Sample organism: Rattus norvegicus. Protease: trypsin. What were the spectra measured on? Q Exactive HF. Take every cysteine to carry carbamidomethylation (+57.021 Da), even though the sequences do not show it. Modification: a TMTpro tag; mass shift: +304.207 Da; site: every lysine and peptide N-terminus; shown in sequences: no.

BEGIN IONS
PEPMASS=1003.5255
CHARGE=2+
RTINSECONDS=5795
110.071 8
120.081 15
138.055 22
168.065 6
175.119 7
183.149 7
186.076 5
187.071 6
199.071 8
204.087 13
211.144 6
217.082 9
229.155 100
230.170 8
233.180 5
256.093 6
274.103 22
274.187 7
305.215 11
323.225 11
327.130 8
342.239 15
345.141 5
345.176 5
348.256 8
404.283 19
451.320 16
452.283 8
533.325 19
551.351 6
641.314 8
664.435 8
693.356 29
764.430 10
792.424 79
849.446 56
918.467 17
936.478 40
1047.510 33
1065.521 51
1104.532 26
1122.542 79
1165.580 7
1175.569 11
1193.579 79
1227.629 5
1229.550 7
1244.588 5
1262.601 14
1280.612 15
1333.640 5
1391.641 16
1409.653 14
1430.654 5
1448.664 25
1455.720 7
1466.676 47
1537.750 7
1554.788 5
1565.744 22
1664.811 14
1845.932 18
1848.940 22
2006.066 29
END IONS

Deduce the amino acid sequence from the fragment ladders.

Precursor m/z = 1003.5255, charge = 2+, neutral mass = 2005.036 Da.

b ladder, read from the N-terminal end, beginning with a proton (1.007):
b1 404.283: +403.276 = V with the terminal +304.21
b2 533.325: +129.042 = E
b3 693.356: +160.031 = C(+57.02)
b4 792.424: +99.068 = V
b5 849.446: +57.022 = G
b6 936.478: +87.032 = S
b7 1065.521: +129.043 = E
b8 1122.542: +57.021 = G
b9 1193.579: +71.037 = A
b10 1280.612: +87.033 = S
b11 1409.653: +129.041 = E
b12 1466.676: +57.023 = G
b13 1565.744: +99.068 = V
b14 1664.811: +99.067 = V
Interval from the last b ion to the full peptide (MH+ less H2O): 323.22 = an unread stretch

Reading, N- to C-terminus: VECVGSEGASEGVV[gap 323.22] (unresolved stretches are given as masses).

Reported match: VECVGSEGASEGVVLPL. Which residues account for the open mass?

The gap of 323.22 is LPL, calculated 323.221.
Calculated mass 2005.036 Da; observed 2005.036 Da.

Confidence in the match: high, 99%
Peaks accounted for: 187.071: int EG, 199.071: int SE-H2O, 211.144: y2-H2O, 217.082: int SE, 229.155: y2, 256.093: int GSE-H2O, 274.103: int GSE, 305.215: intact tag, 342.239: y3, 345.141: int SEGA, 404.283: b1, 533.325: b2, 693.356: b3, 764.430: a4, 792.424: b4, 849.446: b5, 918.467: b6-H2O, 936.478: b6, 1047.510: b7-H2O, 1065.521: b7, 1104.532: b8-H2O, 1122.542: b8, 1165.580: a9, 1175.569: b9-H2O, 1193.579: b9, 1262.601: b10-H2O, 1280.612: b10, 1391.641: b11-H2O, 1409.653: b11, 1448.664: b12-H2O, 1455.720: y15-H2O, 1466.676: b12, 1537.750: a13, 1565.744: b13, 1664.811: b14